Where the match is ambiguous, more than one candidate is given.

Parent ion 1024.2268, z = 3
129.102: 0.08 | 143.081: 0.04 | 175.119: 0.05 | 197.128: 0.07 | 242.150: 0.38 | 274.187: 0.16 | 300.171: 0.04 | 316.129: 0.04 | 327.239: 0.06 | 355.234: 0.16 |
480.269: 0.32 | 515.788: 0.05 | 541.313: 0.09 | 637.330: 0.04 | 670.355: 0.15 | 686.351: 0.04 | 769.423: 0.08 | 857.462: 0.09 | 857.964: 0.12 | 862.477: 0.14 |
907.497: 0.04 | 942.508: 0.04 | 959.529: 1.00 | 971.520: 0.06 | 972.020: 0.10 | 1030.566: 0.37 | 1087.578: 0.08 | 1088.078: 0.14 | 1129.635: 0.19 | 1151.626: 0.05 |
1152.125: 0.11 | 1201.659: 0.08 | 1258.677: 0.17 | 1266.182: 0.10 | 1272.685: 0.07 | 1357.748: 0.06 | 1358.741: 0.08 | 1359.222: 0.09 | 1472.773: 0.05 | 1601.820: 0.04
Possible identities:
1. AAVLWEVKKPFSIEDVEVAPPKAYEVR 0.99
PTMs: none
Error: +1.5 ppm
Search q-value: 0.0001
Source protein: All-trans-retinol dehydrogenase [NAD(+)] ADH1B (ADH1B, P00325)
Protein's organism: Homo sapiens
Measured neutral mass: 3069.659 Da
Ions assigned:
b2 143.081
y1 175.119
b3 242.150
y2 274.187
LW internal 300.171
WE internal 316.129
a4 327.239
b4 355.234
y8^2 480.269
y9^2 515.788
b5 541.313
y5 637.330
b6 670.355
PPKAYE internal 686.351
b7 769.423
b15^2 857.462
b15^2+i 857.964
y7 862.477
y8-17 942.508
y8 959.529
b17^2 971.520
b17^2+i 972.020
y9 1030.566
y19^2 1087.578
y19^2+i 1088.078
y10 1129.635
y20^2 1151.626
y20^2+i 1152.125
y11 1258.677
y12 1357.748
y12+i 1358.741
y13 1472.773
y14 1601.820

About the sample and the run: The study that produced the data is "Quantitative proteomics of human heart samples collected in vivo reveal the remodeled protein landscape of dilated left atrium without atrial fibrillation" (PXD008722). Organism(s): Homo sapiens. Enzyme: trypsin. Fragmentation was carried out by HCD, with Q Exactive as the instrument.